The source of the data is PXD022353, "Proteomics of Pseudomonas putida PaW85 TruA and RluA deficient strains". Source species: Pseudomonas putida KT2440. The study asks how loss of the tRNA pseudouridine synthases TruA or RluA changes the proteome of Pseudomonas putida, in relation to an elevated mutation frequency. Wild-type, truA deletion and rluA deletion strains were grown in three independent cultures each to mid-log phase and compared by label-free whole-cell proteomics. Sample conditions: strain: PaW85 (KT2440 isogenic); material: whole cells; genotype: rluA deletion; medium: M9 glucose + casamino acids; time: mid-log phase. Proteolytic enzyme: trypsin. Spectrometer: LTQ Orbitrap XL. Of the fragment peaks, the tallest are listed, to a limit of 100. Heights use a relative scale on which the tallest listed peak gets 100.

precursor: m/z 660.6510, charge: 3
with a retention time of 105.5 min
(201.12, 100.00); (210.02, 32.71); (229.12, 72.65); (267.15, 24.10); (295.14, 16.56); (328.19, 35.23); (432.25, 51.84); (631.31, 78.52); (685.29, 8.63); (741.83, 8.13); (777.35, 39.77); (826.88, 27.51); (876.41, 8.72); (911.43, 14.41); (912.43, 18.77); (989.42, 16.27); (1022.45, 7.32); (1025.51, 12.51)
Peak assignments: y7 (631.31) | y11 (989.42) | y15++ (685.29) | y16++ +I (741.83) | y17++ +A (777.35) | y18++ +V (826.88) | y19++ +V (876.41) | b2 +DI (229.12) | b3 +V (328.19) | a2 (201.12)
Top hit: DIVVAIDAGHGGEDPGASGSR, probability 0.90
Mods: none; Error: -1.7 ppm; Cleavages seen: 7 of 20; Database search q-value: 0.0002; Protein match: N-acetylmuramoyl-L-alanine amidase AmiC (amiC, Q88DD0); Protein positions: 177-197; Measured neutral mass: 1978.931 Da; Order not fixed by the main ion series: D1-I2, D7-H10, G11-D14, P15-R21